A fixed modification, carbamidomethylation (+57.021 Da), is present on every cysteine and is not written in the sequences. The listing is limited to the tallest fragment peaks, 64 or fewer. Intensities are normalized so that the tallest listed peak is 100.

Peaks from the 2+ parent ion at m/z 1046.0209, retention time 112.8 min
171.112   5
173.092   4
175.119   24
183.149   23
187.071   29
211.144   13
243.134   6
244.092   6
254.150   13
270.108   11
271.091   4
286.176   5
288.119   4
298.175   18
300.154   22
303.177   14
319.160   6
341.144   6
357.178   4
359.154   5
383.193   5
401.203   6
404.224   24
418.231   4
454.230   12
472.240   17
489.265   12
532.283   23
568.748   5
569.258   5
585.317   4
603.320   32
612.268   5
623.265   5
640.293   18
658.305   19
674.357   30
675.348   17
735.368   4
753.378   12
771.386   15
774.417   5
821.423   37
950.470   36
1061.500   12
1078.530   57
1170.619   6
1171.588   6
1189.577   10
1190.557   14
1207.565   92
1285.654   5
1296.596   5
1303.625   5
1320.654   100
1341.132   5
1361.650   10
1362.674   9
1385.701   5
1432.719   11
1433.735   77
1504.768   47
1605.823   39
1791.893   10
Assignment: GELGETALLEQEFAAQTGAR [0.99]
Mods: none | Formula: C89H143N25O33 | Monoisotopic mass: 2090.0280 Da | Precursor mass error: -0.4 ppm | Bonds covered: 17 of 19 | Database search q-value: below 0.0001 | Source protein: Aminotransferase, DegT/DnrJ/EryC1/StrS family (SPO2795, Q5LPQ3) | Residues: 40-59 | Neutral mass: 2090.027 Da
Matched peaks: 1320.654 = y12, 1207.565 = y11, 1433.735 = y13, 1078.530 = y10, 1504.768 = y14, 1605.823 = y15, 821.423 = y8, 950.470 = y9, 603.320 = y6, 674.357 = y7, 187.071 = b2, 404.224 = y4, 175.119 = y1, 532.283 = y5, 300.154 = b3, 658.305 = b7, 640.293 = b7-H2O, 771.386 = b8, 303.177 = y3, 1061.500 = y10-NH3, 753.378 = b8-H2O, 270.108 = int. GET-H2O, 1791.893 = y17, 401.203 = int. LGET, 243.134 = int. EL, 1303.625 = y12-NH3, 171.112 = int. LG, 569.258 = b6-H2O, 359.154 = int. GETA, 286.176 = int. TAL, 288.119 = int. GET, 173.092 = int. TA, 357.178 = b4

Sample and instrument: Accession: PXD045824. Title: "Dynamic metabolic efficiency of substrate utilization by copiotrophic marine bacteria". Organisms in this study: Alteromonas macleodii and Ruegeria pomeroyi DSS-3. Sample details: strain: DSS-3; material: cells; medium: acetate. Enzymatic digestion was performed using trypsin. The spectra were recorded on Orbitrap Fusion.